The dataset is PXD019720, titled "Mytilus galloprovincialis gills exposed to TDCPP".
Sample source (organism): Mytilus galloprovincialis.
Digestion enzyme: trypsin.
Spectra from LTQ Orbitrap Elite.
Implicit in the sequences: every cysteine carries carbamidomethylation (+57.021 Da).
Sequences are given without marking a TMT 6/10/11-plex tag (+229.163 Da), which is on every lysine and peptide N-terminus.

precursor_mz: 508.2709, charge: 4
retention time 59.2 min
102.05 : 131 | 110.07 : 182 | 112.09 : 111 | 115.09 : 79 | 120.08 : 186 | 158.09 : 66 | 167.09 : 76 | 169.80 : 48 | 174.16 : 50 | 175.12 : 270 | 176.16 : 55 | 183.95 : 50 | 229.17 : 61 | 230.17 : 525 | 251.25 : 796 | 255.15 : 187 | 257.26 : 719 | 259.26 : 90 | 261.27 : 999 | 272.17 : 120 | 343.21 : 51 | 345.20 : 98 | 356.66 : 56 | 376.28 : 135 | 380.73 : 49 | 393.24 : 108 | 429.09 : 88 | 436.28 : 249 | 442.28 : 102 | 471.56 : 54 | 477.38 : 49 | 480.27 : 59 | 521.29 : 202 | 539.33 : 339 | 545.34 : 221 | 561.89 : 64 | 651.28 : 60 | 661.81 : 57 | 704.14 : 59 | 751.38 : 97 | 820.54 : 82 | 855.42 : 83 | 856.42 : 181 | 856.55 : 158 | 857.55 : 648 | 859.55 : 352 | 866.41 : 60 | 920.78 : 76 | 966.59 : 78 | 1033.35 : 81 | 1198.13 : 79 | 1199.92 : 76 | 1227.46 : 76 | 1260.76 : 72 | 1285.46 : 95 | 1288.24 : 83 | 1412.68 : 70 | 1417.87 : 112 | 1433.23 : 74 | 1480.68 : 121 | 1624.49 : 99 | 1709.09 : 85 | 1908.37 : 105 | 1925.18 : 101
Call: SFGTEDRPTDRPVAPR
Probability: 0.99
Not ruled out: none
Modified residues: only the fixed ones
Error: +0.1 ppm
Bond coverage: 8 of 15
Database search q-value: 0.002
Protein's organism: Mytilus galloprovincialis
Peak assignments:
mz,ion
230.17,tag ion
539.33,y5
175.12,y1
436.28,a2
521.29,b3
255.15,y2-NH3
120.08,immonium F
102.05,immonium E
272.17,y2
112.09,immonium R-NH3
442.28,y4
751.38,b5
158.09,y1-NH3
866.41,b6
343.21,y3